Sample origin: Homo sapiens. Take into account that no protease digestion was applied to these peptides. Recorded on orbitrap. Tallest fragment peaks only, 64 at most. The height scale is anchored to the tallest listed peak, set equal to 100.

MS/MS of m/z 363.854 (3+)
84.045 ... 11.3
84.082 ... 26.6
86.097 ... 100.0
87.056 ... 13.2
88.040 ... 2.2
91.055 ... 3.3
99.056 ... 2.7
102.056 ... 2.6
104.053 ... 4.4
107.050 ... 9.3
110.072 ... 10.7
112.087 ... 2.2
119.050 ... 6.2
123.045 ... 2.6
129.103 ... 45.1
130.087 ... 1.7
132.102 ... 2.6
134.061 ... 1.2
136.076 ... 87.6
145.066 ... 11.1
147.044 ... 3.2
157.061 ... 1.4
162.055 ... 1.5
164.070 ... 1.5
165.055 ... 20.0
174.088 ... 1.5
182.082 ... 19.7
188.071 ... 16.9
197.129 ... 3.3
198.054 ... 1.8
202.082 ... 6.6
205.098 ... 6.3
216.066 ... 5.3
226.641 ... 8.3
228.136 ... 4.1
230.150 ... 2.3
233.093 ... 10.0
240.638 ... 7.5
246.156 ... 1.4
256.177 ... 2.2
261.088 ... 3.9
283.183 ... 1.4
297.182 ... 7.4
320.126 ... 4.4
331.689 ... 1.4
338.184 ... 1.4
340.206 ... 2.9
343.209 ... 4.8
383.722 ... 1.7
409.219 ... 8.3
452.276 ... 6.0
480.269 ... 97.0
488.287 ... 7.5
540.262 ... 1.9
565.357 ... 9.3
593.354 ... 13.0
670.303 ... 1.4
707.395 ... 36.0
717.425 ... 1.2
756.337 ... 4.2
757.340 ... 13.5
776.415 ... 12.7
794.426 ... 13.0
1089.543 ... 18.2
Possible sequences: {"RVSHINSNY": "near certain"}
Mods: none
Elemental formula: C46H72N16O15
Bond coverage: 7 of 8
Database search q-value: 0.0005
Protein match: Phosphatidylinositol-3,5-bisphosphate 3-phosphatase MTMR4 (MTMR4, Q9NYA4)
Residues: 175-183
Taxon: Homo sapiens
Stretches of unproven order: R1-V2
Assignments: immonium L/I = 86.097, immonium N = 87.056, immonium H = 110.072, immonium R-NH3 = 112.087, immonium Y = 136.076, y1-H2O = 164.070, int. NS-CO = 174.088, y1 = 182.082, int. NS = 202.082, int. IN = 228.136, b4^2 = 240.638, b2 = 256.177, b5^2 = 297.182, int. SHI = 338.184, b3 = 343.209, a4 = 452.276, b4 = 480.269, a5 = 565.357, b5 = 593.354, b6 = 707.395, b7-H2O = 776.415, b7 = 794.426, p = 1089.543